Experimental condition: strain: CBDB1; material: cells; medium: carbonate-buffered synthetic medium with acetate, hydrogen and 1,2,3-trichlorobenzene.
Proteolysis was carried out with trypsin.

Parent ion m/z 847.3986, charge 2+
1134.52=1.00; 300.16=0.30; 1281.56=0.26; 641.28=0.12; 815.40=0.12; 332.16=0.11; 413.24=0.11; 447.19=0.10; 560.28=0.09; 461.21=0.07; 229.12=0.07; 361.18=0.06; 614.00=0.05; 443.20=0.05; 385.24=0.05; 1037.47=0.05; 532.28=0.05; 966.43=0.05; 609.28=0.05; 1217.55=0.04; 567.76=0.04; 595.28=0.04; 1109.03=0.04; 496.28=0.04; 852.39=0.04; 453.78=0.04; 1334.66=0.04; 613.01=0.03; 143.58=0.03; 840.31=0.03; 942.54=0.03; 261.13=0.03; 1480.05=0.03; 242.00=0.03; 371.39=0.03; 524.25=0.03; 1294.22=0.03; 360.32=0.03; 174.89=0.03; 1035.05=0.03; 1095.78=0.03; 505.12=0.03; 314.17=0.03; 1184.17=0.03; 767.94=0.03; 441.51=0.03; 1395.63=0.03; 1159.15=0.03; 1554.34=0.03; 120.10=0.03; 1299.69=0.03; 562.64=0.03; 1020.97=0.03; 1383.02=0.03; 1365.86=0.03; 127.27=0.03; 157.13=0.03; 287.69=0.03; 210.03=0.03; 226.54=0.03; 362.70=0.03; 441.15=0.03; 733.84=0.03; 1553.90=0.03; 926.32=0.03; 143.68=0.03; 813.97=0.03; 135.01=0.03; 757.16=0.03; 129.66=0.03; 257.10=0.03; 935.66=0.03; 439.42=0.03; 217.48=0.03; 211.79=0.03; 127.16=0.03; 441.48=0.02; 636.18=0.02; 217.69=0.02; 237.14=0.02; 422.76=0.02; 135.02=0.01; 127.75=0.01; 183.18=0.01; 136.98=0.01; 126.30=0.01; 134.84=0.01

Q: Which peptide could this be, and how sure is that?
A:
  VEAIM(ox)PANEQAYGER, 99%

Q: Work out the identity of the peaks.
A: b2 229.12, IM(ox) internal 261.13, b3 300.16, EAI internal 314.17, AIM(ox) internal 332.16, y3 361.18, a4 385.24, b4 413.24, EAIM(ox) internal 461.21, b5-CH4SO 496.28, y4 524.25, a5 532.28, b5 560.28, y10++ 567.76, y5 595.28, y11-CH4SO++ 609.28, y11++ 641.28, precursor-CH4SO++ 815.40, y7 852.39, y8 966.43, y9 1037.47, y10 1134.52, y11-CH4SO 1217.55, y11 1281.56

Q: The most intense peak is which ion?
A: Assignment for m/z 1134.52: y10, i.e. the last 10 residues (PANEQAYGER), charge 1+.

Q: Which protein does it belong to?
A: Transcription termination/antitermination protein NusA (nusA, A0A916KMJ6), residues 158 to 172.

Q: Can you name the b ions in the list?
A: b2, b3, b4 and b5.

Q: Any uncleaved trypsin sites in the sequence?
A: None.